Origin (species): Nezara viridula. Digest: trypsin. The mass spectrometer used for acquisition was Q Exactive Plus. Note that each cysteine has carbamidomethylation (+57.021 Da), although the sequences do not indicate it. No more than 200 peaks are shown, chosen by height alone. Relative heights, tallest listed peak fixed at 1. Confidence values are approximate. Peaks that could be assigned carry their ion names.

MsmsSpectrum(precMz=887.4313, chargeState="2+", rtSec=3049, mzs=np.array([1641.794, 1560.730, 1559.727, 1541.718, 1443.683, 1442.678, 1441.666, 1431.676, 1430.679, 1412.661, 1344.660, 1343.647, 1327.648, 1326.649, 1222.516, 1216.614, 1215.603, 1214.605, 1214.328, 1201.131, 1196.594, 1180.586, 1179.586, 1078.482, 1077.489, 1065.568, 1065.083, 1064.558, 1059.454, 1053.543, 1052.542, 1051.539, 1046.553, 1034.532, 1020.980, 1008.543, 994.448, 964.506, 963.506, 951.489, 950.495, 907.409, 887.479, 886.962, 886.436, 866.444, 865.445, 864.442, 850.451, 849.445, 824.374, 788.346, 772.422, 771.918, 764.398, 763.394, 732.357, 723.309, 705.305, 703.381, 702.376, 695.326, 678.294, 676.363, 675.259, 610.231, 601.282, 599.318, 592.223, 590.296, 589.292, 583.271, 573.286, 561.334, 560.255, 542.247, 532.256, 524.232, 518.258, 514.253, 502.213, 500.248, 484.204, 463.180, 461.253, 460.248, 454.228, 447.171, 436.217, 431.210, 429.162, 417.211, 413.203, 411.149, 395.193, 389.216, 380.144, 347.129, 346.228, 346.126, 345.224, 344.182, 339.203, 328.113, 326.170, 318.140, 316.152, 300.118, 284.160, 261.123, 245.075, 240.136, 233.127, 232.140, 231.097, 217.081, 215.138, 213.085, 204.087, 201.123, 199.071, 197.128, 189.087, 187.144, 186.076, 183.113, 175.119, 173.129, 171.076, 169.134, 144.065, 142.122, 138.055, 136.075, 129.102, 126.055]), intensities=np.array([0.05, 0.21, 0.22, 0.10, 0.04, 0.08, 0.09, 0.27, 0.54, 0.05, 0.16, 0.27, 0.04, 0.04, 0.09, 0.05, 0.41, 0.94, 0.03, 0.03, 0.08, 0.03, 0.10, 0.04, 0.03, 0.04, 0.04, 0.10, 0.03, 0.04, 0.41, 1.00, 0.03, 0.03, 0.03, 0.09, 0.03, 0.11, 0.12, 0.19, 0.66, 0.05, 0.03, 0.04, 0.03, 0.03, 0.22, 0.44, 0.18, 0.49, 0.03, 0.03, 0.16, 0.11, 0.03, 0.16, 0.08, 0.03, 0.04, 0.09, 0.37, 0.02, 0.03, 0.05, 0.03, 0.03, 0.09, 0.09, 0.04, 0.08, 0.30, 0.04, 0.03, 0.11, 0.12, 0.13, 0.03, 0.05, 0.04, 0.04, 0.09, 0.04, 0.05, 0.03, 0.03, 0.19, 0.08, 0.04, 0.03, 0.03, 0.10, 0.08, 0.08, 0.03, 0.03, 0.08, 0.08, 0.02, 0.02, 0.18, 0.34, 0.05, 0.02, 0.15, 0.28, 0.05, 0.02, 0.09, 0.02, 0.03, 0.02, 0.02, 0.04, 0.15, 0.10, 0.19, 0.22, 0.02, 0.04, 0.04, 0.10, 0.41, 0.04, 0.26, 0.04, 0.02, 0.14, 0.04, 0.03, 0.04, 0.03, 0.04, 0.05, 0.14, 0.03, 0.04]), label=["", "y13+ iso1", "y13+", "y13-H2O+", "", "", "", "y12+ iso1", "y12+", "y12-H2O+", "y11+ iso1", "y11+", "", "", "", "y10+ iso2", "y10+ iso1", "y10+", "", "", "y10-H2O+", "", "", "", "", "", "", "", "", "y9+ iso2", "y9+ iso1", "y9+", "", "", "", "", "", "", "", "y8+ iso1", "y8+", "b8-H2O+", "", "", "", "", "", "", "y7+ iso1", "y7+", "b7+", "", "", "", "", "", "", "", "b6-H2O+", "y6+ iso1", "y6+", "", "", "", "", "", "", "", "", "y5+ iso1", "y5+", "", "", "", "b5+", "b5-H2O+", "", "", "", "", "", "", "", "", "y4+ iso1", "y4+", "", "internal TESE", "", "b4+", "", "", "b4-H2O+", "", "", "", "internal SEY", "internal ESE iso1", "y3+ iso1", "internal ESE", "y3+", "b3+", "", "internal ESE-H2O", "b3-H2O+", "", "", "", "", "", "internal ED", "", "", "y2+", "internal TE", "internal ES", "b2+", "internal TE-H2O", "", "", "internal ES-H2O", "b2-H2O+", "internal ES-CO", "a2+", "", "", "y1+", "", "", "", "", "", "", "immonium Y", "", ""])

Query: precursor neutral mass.
The m/z less the proton mass (1.00728), all multiplied by 2, is 1772.848 Da.

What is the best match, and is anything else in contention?
LTESEYTTFLEDLGR
Chance of being right: 0.99
Next best: nothing close

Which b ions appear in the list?
b2, b3, b4, b5 and b7.

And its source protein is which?
Uncharacterized protein (NEZAVI_LOCUS9567, A0A9P0HDZ8), residues 64 to 78.

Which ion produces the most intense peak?
Identity of m/z 1051.539: y9+ - the last 9 residues (TTFLEDLGR), charge 1+.

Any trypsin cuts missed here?
No, none.